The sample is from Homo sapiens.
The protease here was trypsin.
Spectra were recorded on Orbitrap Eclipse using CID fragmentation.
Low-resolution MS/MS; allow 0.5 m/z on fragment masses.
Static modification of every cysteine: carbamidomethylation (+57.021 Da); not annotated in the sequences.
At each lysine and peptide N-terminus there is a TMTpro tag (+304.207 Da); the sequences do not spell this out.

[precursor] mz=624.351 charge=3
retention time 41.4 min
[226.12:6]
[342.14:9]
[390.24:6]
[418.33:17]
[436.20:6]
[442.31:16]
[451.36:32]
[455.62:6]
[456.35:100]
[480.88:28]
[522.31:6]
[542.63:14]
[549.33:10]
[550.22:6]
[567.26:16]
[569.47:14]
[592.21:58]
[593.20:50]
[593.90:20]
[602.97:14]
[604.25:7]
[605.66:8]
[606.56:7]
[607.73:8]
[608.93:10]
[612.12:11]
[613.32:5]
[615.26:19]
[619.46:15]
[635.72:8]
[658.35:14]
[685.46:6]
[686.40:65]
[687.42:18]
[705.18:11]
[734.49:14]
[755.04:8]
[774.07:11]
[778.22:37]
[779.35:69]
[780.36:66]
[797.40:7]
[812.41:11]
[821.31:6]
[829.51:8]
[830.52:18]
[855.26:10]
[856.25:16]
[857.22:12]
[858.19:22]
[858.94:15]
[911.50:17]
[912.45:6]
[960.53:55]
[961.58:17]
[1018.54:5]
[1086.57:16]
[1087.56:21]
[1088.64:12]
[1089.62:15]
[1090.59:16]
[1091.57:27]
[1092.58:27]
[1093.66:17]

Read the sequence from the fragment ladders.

The uncharged mass of the precursor at m/z 624.351 (3+) is 1870.031 Da.

y-ion ladder, read starting at the C-terminus, from H2O plus a proton (19.018):
y1 451.36: +432.34 = K(+304.21)
y2 522.31: +70.95 = A
y3 619.46: +97.15 = P
y4 734.49: +115.03 = D
y6 960.53: +226.04 = a gap consistent with E + P, or L/I + L/I
From the end of the y ladder to the whole peptide (MH+): 910.51 = an open gap

b ladder, read from the N-terminal end, beginning with a proton (1.007):
b1 418.33: +417.32 = L/I with the terminal +304.21
b2 549.33: +131.00 = M
b3 686.40: +137.07 = H
b5 911.50: +225.10 = a gap consistent with P + Q

Partial sequence: LMH[225.10][226.04]DPAK. L = Leu or Ile.

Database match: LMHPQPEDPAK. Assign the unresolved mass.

225.10 Da is PQ, whose residues add up to 225.111.
226.04 Da is PE, whose residues add up to 226.095.
Its calculated mass is 1870.027 Da, and the precursor gives 1870.031.

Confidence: 99%
Fragment assignments: b5++ 456.35, b3 686.40, y6 960.53, y1 451.36, y6++ 480.88, b3 iso1 687.42, y6 iso1 961.58, b1 418.33, b5 911.50, y3 619.46, b7++ 569.47, a3 658.35, y4 734.49, b2 549.33, a1 390.24, y2 522.31, b5 iso1 912.45, y1++ 226.12